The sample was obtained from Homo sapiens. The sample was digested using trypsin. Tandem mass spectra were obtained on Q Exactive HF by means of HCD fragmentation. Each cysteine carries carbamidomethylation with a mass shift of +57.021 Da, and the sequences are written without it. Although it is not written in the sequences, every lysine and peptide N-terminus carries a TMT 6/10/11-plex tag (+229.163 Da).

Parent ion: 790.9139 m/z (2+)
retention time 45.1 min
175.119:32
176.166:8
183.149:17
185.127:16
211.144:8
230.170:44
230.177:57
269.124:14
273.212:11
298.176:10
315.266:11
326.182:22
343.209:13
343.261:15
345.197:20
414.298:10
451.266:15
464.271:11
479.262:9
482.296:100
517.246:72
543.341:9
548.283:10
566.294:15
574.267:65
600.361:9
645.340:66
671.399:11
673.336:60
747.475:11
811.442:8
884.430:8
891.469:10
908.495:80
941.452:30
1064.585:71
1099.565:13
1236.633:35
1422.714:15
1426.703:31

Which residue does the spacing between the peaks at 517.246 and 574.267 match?
The difference is 57.021, which corresponds to glycine (G), residue mass 57.021.

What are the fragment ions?
175.119  y(1)
183.149  internal-PL-CO
211.144  internal-PL
230.170  intact tag
269.124  internal-PGGG
298.176  internal-PLS
326.182  y(3)-NH3
343.209  y(3)
345.197  b(1)
479.262  internal-PGGGPL
517.246  b(3)
574.267  b(4)
645.340  a(5)
673.336  b(5)
811.442  y(9)
884.430  b(8)
891.469  y(10)-NH3
908.495  y(10)
941.452  b(9)
1064.585  y(12)
1236.633  y(14)

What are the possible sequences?
* DGDGVPGGGPLSPAR [secure, 99%]

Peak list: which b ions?
b1, b3, b4, b5, b8 and b9.

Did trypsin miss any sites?
Count: 0.

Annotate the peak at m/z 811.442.
That peak, m/z 811.442, is y(9): the last 9 residues (GGGPLSPAR), charge 1+.